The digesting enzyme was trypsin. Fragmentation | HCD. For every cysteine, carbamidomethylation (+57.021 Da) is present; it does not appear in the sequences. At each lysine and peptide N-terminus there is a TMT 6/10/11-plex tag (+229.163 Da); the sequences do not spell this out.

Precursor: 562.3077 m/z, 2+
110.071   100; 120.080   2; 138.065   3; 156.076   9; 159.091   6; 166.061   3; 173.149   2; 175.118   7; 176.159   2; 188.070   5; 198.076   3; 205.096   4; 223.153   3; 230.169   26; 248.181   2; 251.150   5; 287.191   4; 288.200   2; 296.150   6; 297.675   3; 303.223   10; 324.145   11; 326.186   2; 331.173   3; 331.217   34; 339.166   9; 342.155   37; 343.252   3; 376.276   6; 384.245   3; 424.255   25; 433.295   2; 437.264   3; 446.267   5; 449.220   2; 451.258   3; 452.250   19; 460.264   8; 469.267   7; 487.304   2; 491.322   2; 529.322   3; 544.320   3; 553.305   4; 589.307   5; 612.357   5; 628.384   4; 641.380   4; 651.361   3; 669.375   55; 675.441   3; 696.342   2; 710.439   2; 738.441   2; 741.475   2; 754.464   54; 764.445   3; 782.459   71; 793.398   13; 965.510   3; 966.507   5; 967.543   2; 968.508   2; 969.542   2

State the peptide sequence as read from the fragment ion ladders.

For the precursor at m/z 562.3077 in charge state 2+, the neutral mass is 1122.601 Da.

We read the y series from the C-terminus, starting from water plus a proton (19.018):
y1 205.096: +186.078 = W
y2 342.155: +137.059 = H
y? 696.342: +354.187 = a gap of unknown composition
y? 793.398: +97.056 = P
Difference between MH+ and the last y ion: 330.21 = T with the terminal +229.16

b series (read from the N-terminus; start 1.007, a proton):
b1 331.217: +330.210 = T with the terminal +229.16
b? 612.357: +281.140 = a gap of unknown composition
b? 669.375: +57.018 = G
b? 782.459: +113.084 = L/I
MH+ minus water minus the last b ion: 323.14 = maybe H + W; order not shown

From b 612.357, y 696.342 and the neutral mass: 184.08 = maybe P + S; order not shown

These singly charged ions give only part of the sequence: TP{184.08}GLHW. L stands for leucine or isoleucine, which have the same mass.

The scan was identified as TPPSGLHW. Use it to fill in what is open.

PS accounts for the 184.08 gap (calc. 184.085).
Whole peptide: calculated 1122.602 Da, measured 1122.601.

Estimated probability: 98%
Peak assignments: 205.096 -> y1, 342.155 -> y2, 696.342 -> y6, 793.398 -> y7, 331.217 -> b1, 612.357 -> b4, 669.375 -> b5, 782.459 -> b6, 460.264 -> b7 2+, 324.145 -> y2-H2O, 651.361 -> b5-H2O, 764.445 -> b6-H2O, 451.258 -> b7-H2O 2+, 303.223 -> a1, 641.380 -> a5, 754.464 -> a6, 553.305 -> precursor-H2O 2+, 223.153 -> int. LH-CO, 251.150 -> int. LH, 339.166 -> int. PPSG, 452.250 -> int. PPSGL, 589.307 -> int. PPSGLH, 110.071 -> Imm-H, 159.091 -> Imm-W, 230.169 -> cleaved tag